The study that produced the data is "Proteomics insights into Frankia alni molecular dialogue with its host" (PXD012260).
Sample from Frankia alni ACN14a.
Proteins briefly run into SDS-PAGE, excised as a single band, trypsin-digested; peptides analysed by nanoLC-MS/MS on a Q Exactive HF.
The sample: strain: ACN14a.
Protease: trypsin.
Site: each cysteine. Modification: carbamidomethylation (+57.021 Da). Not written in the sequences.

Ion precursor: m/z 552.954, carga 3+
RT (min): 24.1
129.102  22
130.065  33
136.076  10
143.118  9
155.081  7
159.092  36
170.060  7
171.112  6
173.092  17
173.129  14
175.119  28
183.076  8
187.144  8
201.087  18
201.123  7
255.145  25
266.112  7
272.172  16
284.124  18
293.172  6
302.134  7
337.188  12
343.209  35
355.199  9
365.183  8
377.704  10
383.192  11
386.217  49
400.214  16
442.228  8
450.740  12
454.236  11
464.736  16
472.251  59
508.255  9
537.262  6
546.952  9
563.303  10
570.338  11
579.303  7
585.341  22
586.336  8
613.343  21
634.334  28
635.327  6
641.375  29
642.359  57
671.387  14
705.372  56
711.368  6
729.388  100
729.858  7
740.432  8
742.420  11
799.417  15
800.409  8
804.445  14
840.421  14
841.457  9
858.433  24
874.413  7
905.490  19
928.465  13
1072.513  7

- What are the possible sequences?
  AKRQEWESGLEAPR (0.99)

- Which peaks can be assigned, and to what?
  y7 at 729.388, y4 at 472.251, y6 at 642.359, immonium W at 159.092, y3 at 343.209, y1 at 175.119, y2-NH3 at 255.145, y8 at 858.433, y5 at 585.341, b5 at 613.343, internal-EA at 201.087, internal-EA-CO at 173.092, y2 at 272.172, b6 2+ at 400.214, b7 2+ at 464.736, b6 at 799.417, y8-H2O at 840.421, b7 at 928.465, internal-GL-CO at 143.118, b8 2+ at 508.255, prec-H2O 3+ at 546.952, internal-EA-H2O at 183.076, b9 at 1072.513, y5 2+ at 293.172, internal-GL at 171.112

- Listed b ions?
  b5, b6, b7, b8 and b9.

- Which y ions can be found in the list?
  y1, y2, y3, y4, y5, y6, y7 and y8.